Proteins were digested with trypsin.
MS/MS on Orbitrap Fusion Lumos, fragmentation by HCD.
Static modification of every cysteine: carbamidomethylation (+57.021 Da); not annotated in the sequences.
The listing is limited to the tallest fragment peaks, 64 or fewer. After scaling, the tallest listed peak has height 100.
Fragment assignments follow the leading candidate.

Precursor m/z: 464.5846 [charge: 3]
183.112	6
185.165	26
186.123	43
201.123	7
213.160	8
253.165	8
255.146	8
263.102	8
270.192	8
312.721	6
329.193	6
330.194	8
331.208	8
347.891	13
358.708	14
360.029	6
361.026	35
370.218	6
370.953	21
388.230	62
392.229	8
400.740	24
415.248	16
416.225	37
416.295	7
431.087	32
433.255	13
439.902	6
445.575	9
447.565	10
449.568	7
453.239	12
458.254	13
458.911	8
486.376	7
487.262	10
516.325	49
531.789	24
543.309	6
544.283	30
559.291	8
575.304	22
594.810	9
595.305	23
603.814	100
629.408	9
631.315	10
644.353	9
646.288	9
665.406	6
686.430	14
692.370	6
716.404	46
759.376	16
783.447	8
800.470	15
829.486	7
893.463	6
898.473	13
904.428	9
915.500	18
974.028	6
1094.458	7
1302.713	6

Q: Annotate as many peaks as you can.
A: 331.208: y3 | 388.230: y4 | 516.325: y5 | 629.408: y6 | 686.430: y7 | 800.470: y8 | 400.740: y8^2 | 915.500: y9 | 458.254: y9^2 | 531.789: y10^2 | 575.304: y11^2 | 603.814: y12^2 | 445.575: y13^3 | 186.123: b2 | 370.218: y4-H2O | 783.447: y8-NH3 | 392.229: y8-NH3^2 | 898.473: y9-NH3 | 594.810: y12-H2O^2 | 595.305: y12-NH3^2 | 458.911: prec-NH3^3 | 263.102: FD internal

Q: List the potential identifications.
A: GKGSFDNGLKGGVR (prob. 99%)